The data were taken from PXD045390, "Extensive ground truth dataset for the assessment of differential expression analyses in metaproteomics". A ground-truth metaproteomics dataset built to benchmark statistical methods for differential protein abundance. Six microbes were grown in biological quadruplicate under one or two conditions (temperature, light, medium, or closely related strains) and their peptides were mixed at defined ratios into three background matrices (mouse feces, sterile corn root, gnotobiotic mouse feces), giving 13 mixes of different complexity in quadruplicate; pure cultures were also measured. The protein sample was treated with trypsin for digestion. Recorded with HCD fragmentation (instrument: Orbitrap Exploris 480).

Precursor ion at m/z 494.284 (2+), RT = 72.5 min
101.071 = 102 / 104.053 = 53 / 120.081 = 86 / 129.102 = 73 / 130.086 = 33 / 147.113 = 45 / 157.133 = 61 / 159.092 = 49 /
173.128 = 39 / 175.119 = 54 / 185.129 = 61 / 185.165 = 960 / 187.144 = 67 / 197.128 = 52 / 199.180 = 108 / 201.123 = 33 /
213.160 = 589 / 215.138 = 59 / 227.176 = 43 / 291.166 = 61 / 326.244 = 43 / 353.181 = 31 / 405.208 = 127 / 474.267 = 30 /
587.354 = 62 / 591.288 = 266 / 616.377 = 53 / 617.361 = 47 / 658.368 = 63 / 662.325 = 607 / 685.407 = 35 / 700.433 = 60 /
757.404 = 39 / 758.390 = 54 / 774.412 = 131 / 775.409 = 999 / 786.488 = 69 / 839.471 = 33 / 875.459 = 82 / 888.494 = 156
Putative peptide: VLIAWNGSK
Confidence: 0.99
Modifications: none
Calculated mass: 986.5549 Da
Intensity explained: 77%
Bond coverage: 7 of 8
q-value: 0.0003
Explained peaks:
y1 147.113
y3 291.166
y4 405.208
y5 591.288
y6 662.325
y7 775.409
y8 888.494
b2 213.160
b3 326.244
y1-H2O 129.102
y1-NH3 130.086
y7-H2O 757.404
a2 185.165
IA-CO internal 157.133
IA internal 185.129
LI-CO internal 199.180
LI internal 227.176
imm(W) 159.092